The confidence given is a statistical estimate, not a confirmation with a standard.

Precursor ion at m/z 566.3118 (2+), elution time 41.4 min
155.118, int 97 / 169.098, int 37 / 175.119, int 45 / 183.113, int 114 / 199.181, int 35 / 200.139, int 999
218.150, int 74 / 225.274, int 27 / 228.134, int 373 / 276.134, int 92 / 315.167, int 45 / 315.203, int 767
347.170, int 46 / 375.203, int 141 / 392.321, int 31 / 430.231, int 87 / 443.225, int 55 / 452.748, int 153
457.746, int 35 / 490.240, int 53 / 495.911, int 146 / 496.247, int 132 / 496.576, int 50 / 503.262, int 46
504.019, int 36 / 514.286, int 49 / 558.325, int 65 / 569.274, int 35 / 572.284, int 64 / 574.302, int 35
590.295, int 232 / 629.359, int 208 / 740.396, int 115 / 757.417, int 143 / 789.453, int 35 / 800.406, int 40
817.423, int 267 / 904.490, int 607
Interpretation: NIFQAKDPAK (prob. 99%)
Theoretical neutral mass: 1130.6084 Da
Precursor mass error: +0.6 ppm
Intensity explained: 78%
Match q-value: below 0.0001
Source protein: 2-amino-3,7-dideoxy-D-threo-hept-6-ulosonate synthase (aroA', O67506)
Protein positions: 232-241
Organism: Aquifex aeolicus
Residues the ladder does not order: N1-I2, A9-K10
Peaks accounted for: 218.150 (y2 +AK), 315.203 (y3 +P), 430.231 (y4 +D), 558.325 (y5 +K), 629.359 (y6 +A), 757.417 (y7 +Q), 904.490 (y8 +F), 452.748 (y8 2+), 228.134 (b2 +NI), 375.203 (b3 +F), 503.262 (b4 +Q), 574.302 (b5 +A), 817.423 (b7 +KD), 740.396 (y7-NH3), 200.139 (a2), 169.098 (internal-PA), 276.134 (internal-FQ), 315.167 (internal-AKD), 347.170 (internal-FQA), 443.225 (internal-QAKD)

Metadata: The sample comes from Aquifex aeolicus. Sample conditions: strain: VF5; material: cells; medium: SME mineral medium with H2/CO2 and thiosulfate; time: late exponential phase; extract: soluble fraction. Digestion: trypsin. The spectra come from Q Exactive, and fragmentation was by HCD.